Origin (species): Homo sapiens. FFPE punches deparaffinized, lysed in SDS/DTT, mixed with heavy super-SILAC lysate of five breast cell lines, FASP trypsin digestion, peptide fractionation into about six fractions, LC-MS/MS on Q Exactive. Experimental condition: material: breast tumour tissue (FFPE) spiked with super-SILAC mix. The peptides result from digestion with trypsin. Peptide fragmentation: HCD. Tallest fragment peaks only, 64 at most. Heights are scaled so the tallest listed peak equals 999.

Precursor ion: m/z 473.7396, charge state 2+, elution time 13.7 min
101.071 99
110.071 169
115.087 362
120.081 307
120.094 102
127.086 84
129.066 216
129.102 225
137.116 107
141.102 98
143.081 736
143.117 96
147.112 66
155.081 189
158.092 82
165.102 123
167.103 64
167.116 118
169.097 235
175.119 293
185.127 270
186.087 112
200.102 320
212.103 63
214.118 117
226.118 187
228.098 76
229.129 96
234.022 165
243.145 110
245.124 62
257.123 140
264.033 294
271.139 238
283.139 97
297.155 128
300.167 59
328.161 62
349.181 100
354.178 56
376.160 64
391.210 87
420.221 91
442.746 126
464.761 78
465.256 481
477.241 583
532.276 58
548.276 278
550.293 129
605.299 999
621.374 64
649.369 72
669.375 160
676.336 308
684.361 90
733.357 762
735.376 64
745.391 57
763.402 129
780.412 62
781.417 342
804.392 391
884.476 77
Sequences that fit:
  AAAGAGAGASSR (0.99)
Modifications: none
Explained intensity: 53%
Precursor neutral mass: 945.465 Da
Residues whose order the peaks leave open: none
Ion assignments:
101.071 99 AG-CO internal
110.071 169 unassigned
115.087 362 a2
120.081 307 unassigned
120.094 102 unassigned
127.086 84 unassigned
129.066 216 AG internal
129.102 225 unassigned
137.116 107 unassigned
141.102 98 unassigned
143.081 736 b2
143.117 96 unassigned
147.112 66 unassigned
155.081 189 unassigned
158.092 82 y1-NH3
165.102 123 unassigned
167.103 64 unassigned
167.116 118 unassigned
169.097 235 unassigned
175.119 293 y1
185.127 270 unassigned
186.087 112 GAG internal
200.102 320 AAG internal
212.103 63 unassigned
214.118 117 b3
226.118 187 unassigned
228.098 76 unassigned
229.129 96 unassigned
234.022 165 unassigned
243.145 110 a4
245.124 62 y2-NH3
257.123 140 AGAG internal
264.033 294 unassigned
271.139 238 b4
283.139 97 unassigned
297.155 128 unassigned
300.167 59 unassigned
328.161 62 unassigned
349.181 100 y3
354.178 56 unassigned
376.160 64 unassigned
391.210 87 unassigned
420.221 91 y4
442.746 126 unassigned
464.761 78 unassigned
465.256 481 unassigned
477.241 583 y5
532.276 58 unassigned
548.276 278 y6
550.293 129 unassigned
605.299 999 y7
621.374 64 unassigned
649.369 72 unassigned
669.375 160 unassigned
676.336 308 y8
684.361 90 unassigned
733.357 762 y9
735.376 64 unassigned
745.391 57 unassigned
763.402 129 unassigned
780.412 62 unassigned
781.417 342 unassigned
804.392 391 y10
884.476 77 unassigned